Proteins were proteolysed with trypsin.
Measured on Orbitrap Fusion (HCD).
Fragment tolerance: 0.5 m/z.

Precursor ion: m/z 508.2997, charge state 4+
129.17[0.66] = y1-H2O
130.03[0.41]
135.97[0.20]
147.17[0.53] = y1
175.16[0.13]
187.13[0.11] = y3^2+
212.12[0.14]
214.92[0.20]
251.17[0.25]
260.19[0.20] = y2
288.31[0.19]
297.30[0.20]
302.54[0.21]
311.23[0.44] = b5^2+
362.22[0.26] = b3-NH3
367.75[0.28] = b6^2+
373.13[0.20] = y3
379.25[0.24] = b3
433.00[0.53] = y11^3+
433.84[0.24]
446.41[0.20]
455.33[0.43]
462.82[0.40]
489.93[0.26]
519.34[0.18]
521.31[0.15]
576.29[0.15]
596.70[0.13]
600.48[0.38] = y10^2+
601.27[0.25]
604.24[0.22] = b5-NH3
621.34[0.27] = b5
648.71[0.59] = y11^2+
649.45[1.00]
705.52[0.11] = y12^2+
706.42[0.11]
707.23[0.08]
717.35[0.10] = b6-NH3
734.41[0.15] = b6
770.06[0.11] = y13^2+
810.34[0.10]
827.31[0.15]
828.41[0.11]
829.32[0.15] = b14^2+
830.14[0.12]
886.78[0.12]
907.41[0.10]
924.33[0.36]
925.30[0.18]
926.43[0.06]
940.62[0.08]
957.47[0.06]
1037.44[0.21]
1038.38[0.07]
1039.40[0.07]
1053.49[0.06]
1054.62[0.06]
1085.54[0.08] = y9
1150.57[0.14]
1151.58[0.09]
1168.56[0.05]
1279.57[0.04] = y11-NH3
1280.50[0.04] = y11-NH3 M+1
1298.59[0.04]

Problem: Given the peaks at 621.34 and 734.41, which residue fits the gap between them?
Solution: A gap of 113.07 fits leucine or isoleucine (L/I), residue mass 113.08.

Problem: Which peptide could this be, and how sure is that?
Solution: KIHIELPNEQARLDILK, probability 99%